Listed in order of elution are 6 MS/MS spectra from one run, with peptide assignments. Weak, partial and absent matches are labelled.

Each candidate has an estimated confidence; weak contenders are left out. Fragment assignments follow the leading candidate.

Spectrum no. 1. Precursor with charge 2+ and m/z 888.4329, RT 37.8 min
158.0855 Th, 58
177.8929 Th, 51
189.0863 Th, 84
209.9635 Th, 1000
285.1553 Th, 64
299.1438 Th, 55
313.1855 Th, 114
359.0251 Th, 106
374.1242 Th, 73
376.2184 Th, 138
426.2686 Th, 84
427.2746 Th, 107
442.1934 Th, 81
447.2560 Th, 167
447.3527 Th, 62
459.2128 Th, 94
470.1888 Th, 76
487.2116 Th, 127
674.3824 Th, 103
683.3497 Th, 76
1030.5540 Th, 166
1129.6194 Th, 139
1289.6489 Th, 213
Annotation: 285.16 = int(GNL), 376.22 = y3+, 447.26 = y4+, 470.19 = b5-NH3+, 487.21 = b5+, 674.38 = y6+, 1030.55 = y9+, 1129.62 = y10+, 1289.65 = y11+
Potential peptides:
  SN[Deamidated]GNLC[Carbamidomethyl]VENINIATQK | high, 85%
  none of these | very low, 15%
Elemental formula: C72H122N22O28S | Cleavages seen: 6 of 15 | Source protein: Serine protease K12H4.7 (DDB_G0293014, Q54CF7) | Taxon: Dictyostelium discoideum | Order not shown by the fragments: S1-L5, E8-I10, N11-I12, T14-K16

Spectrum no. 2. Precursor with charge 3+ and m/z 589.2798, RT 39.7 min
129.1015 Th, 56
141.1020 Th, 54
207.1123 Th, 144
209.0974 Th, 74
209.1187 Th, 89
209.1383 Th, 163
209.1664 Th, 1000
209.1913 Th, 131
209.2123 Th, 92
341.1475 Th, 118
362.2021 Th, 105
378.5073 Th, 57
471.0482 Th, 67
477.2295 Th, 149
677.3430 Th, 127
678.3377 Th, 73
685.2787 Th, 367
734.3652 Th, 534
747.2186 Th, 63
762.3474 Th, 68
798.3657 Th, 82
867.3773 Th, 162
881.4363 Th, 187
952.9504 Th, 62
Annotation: 129.10 = y1-H2O+, 341.15 = int(PGAN[Deamidated]), 362.20 = y3+, 477.23 = y4+, 677.34 = y6+, 685.28 = b8+, 734.37 = y7+, 798.37 = b9+, 867.38 = b10-H2O+, 881.44 = y8+
Potential peptides:
  TPGAN[Deamidated]GGELSFGSIDNTK | high, 90%
Elemental formula: C74H116N20O30 | Cleavages seen: 7 of 17 | Source protein: Cathepsin D (ctsD, O76856) | Taxon: Dictyostelium discoideum | Order not shown by the fragments: T1-E8, S13-I14, N16-K18

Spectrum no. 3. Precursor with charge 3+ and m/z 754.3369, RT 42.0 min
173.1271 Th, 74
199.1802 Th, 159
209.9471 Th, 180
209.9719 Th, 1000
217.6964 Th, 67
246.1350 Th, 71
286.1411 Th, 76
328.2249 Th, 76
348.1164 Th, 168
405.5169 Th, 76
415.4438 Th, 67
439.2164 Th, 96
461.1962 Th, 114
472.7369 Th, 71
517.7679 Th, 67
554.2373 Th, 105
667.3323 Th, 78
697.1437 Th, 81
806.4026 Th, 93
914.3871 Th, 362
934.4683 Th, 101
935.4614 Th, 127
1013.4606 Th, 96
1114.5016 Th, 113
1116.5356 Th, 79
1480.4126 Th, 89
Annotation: 199.18 = a2+, 328.22 = b3+, 439.22 = y3+, 554.24 = y4+, 667.33 = y5+, 914.39 = y7+, 1013.46 = y8+, 1114.50 = y9+
Potential peptides:
  LITGADC[Carbamidomethyl]SN[Deamidated]DVTVC[Carbamidomethyl]SLDYEK | moderate, 75%
  LITGADC[Carbamidomethyl]SNDVTVC[Carbamidomethyl]SLDYEK with an M+1 precursor | very low, 15%
Source protein: Uncharacterized protein (DDB_G0285923, Q54MI4) | Taxon: Dictyostelium discoideum

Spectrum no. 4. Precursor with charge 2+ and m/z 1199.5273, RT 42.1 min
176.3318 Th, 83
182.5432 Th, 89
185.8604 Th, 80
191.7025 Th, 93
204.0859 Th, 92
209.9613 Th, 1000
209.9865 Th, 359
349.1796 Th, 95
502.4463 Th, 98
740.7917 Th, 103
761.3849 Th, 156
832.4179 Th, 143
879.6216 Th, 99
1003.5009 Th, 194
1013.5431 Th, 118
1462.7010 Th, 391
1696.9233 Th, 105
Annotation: 349.18 = y3+, 761.38 = y7+, 832.42 = y8+, 1003.50 = y10+, 1462.70 = y14+
Potential peptides:
  YN[Deamidated]NWQNDPFSQGNAGNQISSR | very low, 30%
  YNNWQN[Deamidated]DPFSQGNAGNQISSR | very low, 20%
  YNN[Deamidated]WQNDPFSQGNAGNQISSR | very low, 20%
  YNNWQNDPFSQGNAGNQISSR with an M+1 precursor | very low, 10%
  none of these | very low, 20%
Source protein: Phospholipase B-like protein A (plbA, Q550U9) | Taxon: Dictyostelium discoideum

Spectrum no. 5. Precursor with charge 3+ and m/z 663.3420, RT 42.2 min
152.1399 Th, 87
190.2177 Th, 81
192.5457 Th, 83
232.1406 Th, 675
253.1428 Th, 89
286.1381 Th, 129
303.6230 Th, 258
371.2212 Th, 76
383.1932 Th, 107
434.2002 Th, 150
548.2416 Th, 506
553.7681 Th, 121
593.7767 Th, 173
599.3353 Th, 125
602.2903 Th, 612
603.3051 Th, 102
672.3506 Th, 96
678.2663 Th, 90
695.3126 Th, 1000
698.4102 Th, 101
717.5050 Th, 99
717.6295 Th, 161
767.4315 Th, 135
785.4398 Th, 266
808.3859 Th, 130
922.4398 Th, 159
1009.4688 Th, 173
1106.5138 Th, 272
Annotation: 232.14 = y2+, 434.20 = y4+, 548.24 = y5+, 553.77 = y10++, 593.78 = y11-NH3++, 599.34 = b5+, 602.29 = y11++, 695.31 = y6+, 698.41 = b6+, 767.43 = b7-H2O+, 785.44 = b7+, 808.39 = y7+, 922.44 = y8+, 1009.47 = y9+, 1106.51 = y10+
Potential peptides:
  LKELDVSPPSNLFNSN[Deamidated]GR | very high, 99%
Elemental formula: C86H138N24O30 | Cleavages seen: 11 of 17 | Source protein: Dipeptidyl aminopeptidase (DDB_G0275693, Q95UC5) | Taxon: Dictyostelium discoideum | Order not shown by the fragments: L1-D5, S15-N16, G17-R18

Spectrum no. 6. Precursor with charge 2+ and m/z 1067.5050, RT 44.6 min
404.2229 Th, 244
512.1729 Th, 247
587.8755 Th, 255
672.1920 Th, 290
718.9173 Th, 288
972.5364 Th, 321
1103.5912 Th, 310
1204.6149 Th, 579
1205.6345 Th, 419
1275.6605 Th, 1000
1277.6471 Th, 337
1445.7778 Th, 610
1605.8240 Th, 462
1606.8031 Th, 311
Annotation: 512.17 = b5-NH3+, 672.19 = b6-NH3+, 972.54 = y10+, 1103.59 = y11+, 1204.61 = y12+, 1275.66 = y13+, 1445.78 = y15+, 1605.82 = y16+
Potential peptides:
  GN[Deamidated]NNQC[Carbamidomethyl]GIATMASRPTAVASL | very low, 35%
  GNN[Deamidated]NQC[Carbamidomethyl]GIATMASRPTAVASL | very low, 35%
  GNNN[Deamidated]QC[Carbamidomethyl]GIATMASRPTAVASL | very low, 15%
  none of these | very low, 15%
Source protein: Cysteine proteinase 7 (cprG, Q94504) | Taxon: Dictyostelium discoideum

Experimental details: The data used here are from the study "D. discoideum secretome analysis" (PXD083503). The sample was sourced from Dictyostelium discoideum. The protein sample was treated with trypsin for digestion. The measurements were made on Q Exactive.